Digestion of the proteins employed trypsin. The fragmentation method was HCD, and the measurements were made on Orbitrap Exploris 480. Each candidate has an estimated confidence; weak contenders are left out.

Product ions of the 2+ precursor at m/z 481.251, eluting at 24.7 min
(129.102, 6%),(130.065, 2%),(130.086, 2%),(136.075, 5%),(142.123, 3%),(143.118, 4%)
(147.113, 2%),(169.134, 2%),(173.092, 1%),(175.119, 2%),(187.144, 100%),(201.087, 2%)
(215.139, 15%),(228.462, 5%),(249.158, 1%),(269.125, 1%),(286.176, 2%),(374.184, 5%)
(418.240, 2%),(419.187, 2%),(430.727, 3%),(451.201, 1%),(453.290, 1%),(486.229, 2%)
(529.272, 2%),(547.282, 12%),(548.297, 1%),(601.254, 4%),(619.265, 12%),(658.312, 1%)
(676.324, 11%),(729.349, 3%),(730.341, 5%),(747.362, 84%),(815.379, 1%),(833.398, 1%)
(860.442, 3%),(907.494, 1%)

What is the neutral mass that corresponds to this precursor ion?
The neutral mass is 960.487 Da, from (m/z − 1.00728) × 2.

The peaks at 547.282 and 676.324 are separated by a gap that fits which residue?
The gap is 129.042, which matches glutamate (E), residue mass 129.043.

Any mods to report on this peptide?
No modification to report.

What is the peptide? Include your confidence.
TIAEERDK - very high

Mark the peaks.
* 147.113 = y1
* 418.240 = y3
* 547.282 = y4
* 676.324 = y5
* 747.362 = y6
* 374.184 = y6++
* 860.442 = y7
* 430.727 = y7++
* 215.139 = b2
* 286.176 = b3
* 129.102 = y1-H2O
* 130.086 = y1-NH3
* 529.272 = y4-H2O
* 658.312 = y5-H2O
* 729.349 = y6-H2O
* 730.341 = y6-NH3
* 187.144 = a2
* 173.092 = internal AE-CO
* 201.087 = internal AE
* 486.229 = internal AEER